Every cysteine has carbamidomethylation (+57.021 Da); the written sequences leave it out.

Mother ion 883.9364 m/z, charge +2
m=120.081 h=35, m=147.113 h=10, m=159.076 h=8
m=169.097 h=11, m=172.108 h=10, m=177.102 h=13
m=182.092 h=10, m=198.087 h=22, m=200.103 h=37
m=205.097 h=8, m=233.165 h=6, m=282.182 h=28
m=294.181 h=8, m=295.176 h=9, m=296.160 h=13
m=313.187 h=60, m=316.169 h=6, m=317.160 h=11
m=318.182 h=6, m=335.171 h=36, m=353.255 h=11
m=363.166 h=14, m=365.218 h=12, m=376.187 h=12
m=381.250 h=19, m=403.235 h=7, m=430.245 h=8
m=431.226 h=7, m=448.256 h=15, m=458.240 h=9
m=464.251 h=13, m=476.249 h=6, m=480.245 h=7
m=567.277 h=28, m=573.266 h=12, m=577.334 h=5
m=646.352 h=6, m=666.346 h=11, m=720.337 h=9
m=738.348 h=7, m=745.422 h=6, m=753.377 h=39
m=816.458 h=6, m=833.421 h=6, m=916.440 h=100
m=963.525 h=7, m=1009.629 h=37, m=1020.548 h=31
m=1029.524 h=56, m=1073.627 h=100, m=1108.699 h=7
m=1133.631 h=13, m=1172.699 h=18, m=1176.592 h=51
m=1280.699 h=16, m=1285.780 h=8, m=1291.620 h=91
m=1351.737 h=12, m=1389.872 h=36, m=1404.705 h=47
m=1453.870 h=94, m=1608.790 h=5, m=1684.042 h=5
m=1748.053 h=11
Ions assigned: 147.113 (y1 +K) | 294.181 (y2 +F) | 365.218 (y3 +A) | 480.245 (y4 +D) | 567.277 (y5 +S) | 666.346 (y6 +V) | 753.377 (y7 +S) | 916.440 (y8 +Y) | 1029.524 (y9 +I) | 1176.592 (y10 +F) | 1291.620 (y11 +D) | 1404.705 (y12 +L) | 1608.790 (y14 +GF) | 159.076 (b2 +GT) | 363.166 (b4 +GF) | 476.249 (b5 +L) | 738.348 (b7 +DF) | 198.087 (b3-H2O) | 458.240 (b5-H2O) | 573.266 (b6-H2O) | 720.337 (b7-H2O) | 833.421 (b8-H2O) | 335.171 (a4) | 448.256 (a5) | 177.102 (int. GF-CO) | 205.097 (int. GF) | 318.182 (int. GFL) | 376.187 (int. FLD) | 120.081 (immonium F)
Putative peptide: GTGFLDFIYSVSDAFK
ID confidence: 0.99
Other possibilities: none
PTMs: none; Molecular formula: C84H119N17O25; Share of listed intensity explained: 50%; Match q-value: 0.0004

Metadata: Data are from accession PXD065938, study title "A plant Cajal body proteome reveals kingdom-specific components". Material from Nicotiana benthamiana was analysed. The peptides result from digestion with trypsin. Fragment peaks have been charge-reduced to 1+ wherever their charge could be determined.